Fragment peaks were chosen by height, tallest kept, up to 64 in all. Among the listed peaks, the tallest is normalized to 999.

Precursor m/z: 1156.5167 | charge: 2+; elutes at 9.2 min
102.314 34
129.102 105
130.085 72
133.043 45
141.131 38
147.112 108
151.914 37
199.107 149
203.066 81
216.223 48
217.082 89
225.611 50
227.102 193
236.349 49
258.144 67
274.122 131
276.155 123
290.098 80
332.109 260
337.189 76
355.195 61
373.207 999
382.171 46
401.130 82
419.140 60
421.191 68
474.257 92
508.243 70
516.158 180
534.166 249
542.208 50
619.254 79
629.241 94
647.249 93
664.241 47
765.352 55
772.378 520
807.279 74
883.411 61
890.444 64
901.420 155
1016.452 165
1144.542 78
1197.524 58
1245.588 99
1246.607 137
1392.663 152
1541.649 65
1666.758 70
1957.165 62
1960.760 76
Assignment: SDSEDIC(+57.02)LFTKDEPNSTPEK
Confidence in the match: 99%
Lower-ranked matches: none
Elemental formula: C96H150N24O40S
Calculated monoisotopic mass: 2311.0162 Da
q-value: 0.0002
Labelled peaks: 373.207: y_3, 772.378: y_7, 332.109: internal DSE, 534.166: b_5, 227.102: internal EP, 516.158: b_5-H2O, 1016.452: y_9, 901.420: y_8, 1392.663: y_12, 199.107: internal TP, 274.122: internal IC(+57.02), 276.155: y_2, 147.112: y_1, 129.102: y_1-H2O, 1245.588: y_11, 629.241: b_6-H2O, 647.249: b_6, 474.257: y_4, 217.082: internal SE, 401.130: b_4-H2O, 203.066: b_2, 290.098: b_3, 619.254: a_6, 1144.542: y_10, 807.279: b_7, 130.085: y_1-NH3, 421.191: internal C(+57.02)LF, 258.144: y_2-H2O, 883.411: y_8-H2O, 355.195: y_3-H2O, 419.140: b_4, 133.043: imm. C(cam)

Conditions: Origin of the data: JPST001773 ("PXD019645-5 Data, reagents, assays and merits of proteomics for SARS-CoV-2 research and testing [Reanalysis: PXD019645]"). Digestion was done with trypsin. Spectra were acquired on Orbitrap Fusion Lumos.